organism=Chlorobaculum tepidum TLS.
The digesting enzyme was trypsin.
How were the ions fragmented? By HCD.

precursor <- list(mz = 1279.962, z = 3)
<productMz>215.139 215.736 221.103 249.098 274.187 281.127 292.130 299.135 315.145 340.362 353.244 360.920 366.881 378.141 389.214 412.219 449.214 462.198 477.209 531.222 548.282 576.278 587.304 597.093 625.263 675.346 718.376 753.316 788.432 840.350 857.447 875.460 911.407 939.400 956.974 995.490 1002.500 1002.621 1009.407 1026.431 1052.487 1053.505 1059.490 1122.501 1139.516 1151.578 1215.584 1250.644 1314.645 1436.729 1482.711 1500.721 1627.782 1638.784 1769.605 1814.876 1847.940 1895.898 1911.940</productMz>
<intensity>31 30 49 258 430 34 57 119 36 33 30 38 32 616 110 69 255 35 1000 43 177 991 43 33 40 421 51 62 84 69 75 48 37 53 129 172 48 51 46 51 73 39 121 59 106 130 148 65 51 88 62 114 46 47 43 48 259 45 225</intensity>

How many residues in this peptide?
33 residues in total.

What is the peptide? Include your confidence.
[Gln->pyro-Glu]-QHEVVVISPNSYYQWIPSNIWVGVGHM[Oxidation]TIDDVR
Match confidence: 99%
Other candidates: none in contention

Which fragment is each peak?
274.187 = y2, 389.214 = y3, 718.376 = y6, 1059.490 = y9, 1215.584 = y11, 1314.645 = y12, 1500.721 = y13, 1814.876 = y16, 1911.940 = y17, 249.098 = b2, 378.141 = b3, 477.209 = b4, 576.278 = b5, 675.346 = b6, 788.432 = b7, 875.460 = b8, 587.304 = b11++, 1627.782 = b14, 995.490 = y9-CH4SO, 1151.578 = y11-CH4SO, 1250.644 = y12-CH4SO, 1436.729 = y13-CH4SO, 1847.940 = y17-CH4SO, 857.447 = b8-H2O, 221.103 = a2, 449.214 = a4, 548.282 = a5, 215.139 = TI internal, 281.127 = SPN-H2O internal, 292.130 = YQ internal, 299.135 = SPN internal, 315.145 = QW internal, 412.219 = ISPN internal, 462.198 = PNSY internal, 625.263 = PNSYY internal, 753.316 = PNSYYQ internal

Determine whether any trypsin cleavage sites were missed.
No missed cleavages.